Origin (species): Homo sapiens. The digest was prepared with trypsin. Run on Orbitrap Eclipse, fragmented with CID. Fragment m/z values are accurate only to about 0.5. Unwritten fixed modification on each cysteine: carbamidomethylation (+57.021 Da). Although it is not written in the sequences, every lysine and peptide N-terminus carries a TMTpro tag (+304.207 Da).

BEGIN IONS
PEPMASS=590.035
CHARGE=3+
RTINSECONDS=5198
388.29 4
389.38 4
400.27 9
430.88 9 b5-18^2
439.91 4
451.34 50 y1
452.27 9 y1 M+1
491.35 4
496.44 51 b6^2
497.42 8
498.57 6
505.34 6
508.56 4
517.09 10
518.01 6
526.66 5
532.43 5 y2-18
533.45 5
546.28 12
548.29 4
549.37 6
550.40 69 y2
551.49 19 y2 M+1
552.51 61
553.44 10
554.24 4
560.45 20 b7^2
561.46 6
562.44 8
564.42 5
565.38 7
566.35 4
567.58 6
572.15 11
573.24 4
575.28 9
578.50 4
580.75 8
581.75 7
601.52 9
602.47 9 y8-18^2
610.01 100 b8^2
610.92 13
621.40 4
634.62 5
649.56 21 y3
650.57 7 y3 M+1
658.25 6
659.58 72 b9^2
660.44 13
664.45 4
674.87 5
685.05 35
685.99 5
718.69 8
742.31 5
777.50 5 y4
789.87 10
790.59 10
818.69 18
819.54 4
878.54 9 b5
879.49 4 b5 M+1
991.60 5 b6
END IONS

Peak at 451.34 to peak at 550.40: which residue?
The residue mass of valine (V) is 99.07, which matches the gap of 99.06.

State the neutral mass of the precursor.
Result 1767.083 Da; calc: (m/z − 1.00728) × 3.

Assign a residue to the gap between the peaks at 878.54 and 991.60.
Delta = 113.06; match: leucine or isoleucine (L/I) (residue mass 113.08).

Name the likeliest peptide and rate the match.
ELISMIQVVK - 0.99

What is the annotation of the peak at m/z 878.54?
The ion at m/z 878.54 is b5, corresponding to the first 5 residues (ELISM), charge 1+.

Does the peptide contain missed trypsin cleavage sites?
Zero missed sites.